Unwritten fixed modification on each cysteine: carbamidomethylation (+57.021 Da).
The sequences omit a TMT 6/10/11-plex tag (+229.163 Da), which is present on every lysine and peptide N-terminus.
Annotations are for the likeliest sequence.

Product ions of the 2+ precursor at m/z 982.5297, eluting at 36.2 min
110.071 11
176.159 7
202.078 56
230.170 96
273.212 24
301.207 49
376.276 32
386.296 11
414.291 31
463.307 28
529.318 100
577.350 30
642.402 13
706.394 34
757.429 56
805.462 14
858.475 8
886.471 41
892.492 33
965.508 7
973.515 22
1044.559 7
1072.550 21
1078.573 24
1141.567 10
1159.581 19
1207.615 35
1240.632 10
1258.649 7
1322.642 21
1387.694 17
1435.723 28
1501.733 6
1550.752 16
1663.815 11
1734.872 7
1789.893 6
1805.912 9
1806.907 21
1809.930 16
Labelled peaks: 230.170 cleaved tag | 273.212 a_1 | 301.207 b_1 | 376.276 y_1 | 386.296 a_2 | 414.291 b_2 | 463.307 y_2 | 529.318 b_3 | 577.350 y_3 | 642.402 b_4 | 706.394 y_4 | 757.429 b_5 | 805.462 y_5 | 858.475 a_6 | 886.471 b_6 | 892.492 y_6 | 973.515 precursor-H2O 2+ | 1044.559 a_7 | 1072.550 b_7 | 1078.573 y_7 | 1141.567 b_8-H2O | 1159.581 b_8 | 1207.615 y_8 | 1240.632 b_9-H2O | 1258.649 b_9 | 1322.642 y_9 | 1387.694 b_10 | 1435.723 y_10 | 1501.733 b_11 | 1550.752 y_11
Putative IDs:
  AIDIDEWSVENSK [90%]
Modifications: only the fixed ones | Intensity explained: 85% | Bond coverage: 12 of 12 | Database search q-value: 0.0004 | Precursor neutral mass: 1963.045 Da | Residues whose order the peaks leave open: none

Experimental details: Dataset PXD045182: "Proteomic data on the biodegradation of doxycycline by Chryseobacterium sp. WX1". Species sampled: Chryseobacterium sp. P567. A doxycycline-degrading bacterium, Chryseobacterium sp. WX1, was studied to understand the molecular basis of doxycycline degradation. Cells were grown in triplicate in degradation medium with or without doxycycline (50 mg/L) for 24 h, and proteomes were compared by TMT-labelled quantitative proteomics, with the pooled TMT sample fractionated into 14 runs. Sample conditions: strain: WX1; material: cells; time: 24 h; medium: doxycycline degradation medium. Proteolysis: trypsin. Fragment spectra were generated by HCD and measured on Orbitrap Exploris 480.